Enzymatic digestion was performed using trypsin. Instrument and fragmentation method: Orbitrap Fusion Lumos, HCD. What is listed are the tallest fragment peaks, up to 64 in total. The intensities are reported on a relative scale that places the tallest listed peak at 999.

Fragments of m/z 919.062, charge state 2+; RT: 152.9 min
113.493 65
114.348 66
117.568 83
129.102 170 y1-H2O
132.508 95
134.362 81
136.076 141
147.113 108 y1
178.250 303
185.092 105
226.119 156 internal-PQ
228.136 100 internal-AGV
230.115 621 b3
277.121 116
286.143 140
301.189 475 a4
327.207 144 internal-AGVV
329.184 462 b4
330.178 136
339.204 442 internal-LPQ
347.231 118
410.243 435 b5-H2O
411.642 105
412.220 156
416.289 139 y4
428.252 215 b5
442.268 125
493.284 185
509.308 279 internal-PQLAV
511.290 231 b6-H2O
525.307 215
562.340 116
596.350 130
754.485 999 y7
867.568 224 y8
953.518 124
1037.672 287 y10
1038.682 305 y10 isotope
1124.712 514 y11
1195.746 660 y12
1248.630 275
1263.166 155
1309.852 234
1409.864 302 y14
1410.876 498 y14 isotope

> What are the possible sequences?
TAGVVTIASGILPQLAVVK
P(correct): 99%
Other possibilities: none close

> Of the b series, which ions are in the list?
b3, b4 and b5.

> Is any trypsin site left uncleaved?
The peptide contains none.

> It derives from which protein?
DNA replication licensing factor MCM2 (mcm-2, Q9XXI9), residues 284 to 302.

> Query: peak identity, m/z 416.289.
You are looking at y4 at m/z 416.289, which corresponds to the last 4 residues (AVVK), charge 1+.